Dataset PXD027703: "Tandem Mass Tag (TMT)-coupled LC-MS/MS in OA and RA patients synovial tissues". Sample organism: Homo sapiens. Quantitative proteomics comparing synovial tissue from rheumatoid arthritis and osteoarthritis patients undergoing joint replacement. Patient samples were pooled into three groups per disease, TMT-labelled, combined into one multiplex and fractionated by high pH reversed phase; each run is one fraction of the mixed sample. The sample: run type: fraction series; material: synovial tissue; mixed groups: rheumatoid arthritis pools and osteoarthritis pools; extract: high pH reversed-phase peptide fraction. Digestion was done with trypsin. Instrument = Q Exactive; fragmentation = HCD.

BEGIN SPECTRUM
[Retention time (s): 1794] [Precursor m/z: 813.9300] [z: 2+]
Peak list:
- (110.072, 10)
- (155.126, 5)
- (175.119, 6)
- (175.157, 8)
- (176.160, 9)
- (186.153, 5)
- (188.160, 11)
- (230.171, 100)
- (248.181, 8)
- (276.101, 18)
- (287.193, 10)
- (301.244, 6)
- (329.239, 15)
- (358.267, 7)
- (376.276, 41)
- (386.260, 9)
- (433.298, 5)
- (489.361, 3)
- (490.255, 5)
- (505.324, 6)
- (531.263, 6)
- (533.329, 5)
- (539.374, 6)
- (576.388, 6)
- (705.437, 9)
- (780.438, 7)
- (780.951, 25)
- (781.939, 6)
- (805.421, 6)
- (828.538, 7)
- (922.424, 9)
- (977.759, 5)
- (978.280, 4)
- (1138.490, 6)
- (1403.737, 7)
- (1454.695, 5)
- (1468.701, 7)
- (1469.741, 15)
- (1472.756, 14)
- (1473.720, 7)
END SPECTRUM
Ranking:
  [+229.1629]-GVFC[+57.0215]NDESIK[+229.1629], 0.90
Elemental formula: C65[13C]8H117N15[15N]2O22S | Error: -2.1 ppm | Share of listed intensity explained: 48% | Source protein: Phospholipid phosphatase 1 (PLPP1, O14494) | Taxon: Homo sapiens | Observed mass: 1625.845 Da | Residues the ladder does not order: C4-D6
Fragment matches:
ion	m/z
intact tag	230.171
b1	287.193
a2	358.267
y1	376.276
b2	386.260
y2	489.361
a3	505.324
b3	533.329
y3	576.388
y4	705.437
precursor-NH3²⁺	805.421
b6	922.424
b8	1138.490